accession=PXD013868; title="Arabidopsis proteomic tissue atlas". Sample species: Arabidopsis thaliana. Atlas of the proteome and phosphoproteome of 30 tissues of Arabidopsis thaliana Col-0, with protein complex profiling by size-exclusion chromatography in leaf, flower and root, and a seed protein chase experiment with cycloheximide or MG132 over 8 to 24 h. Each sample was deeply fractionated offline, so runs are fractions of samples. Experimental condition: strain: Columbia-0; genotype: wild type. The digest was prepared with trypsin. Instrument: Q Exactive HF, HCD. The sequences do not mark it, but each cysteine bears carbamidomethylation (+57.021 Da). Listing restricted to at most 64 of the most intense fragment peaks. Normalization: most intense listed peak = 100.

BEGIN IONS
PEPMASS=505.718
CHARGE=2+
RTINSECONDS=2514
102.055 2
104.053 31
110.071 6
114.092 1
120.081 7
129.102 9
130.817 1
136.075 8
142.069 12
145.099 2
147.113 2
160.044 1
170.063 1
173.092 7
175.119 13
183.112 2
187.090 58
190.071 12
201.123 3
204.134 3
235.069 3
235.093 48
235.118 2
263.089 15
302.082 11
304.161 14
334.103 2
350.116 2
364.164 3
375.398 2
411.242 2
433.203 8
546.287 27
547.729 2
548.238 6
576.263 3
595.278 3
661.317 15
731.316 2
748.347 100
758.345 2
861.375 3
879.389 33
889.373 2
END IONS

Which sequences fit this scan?
MMSDLEER
Match confidence: almost certain

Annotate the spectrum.
y6 at 748.347 | a2 at 235.093 | y7 at 879.389 | imm. M at 104.053 | y4 at 546.287 | y5 at 661.317 | b2 at 263.089 | y2 at 304.161 | y1 at 175.119 | y3 at 433.203 | y7-H2O at 861.375 | imm. E at 102.055 | y6-NH3 at 731.316 | b3 at 350.116

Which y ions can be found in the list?
y1, y2, y3, y4, y5, y6 and y7.

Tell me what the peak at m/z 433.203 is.
For m/z 433.203, the assignment is y3: the last 3 residues (EER), charge 1+.

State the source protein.
Dbj|BAA91724.1 (Q9LT05), residues 96 to 103; number of other genes with the same peptide: 2.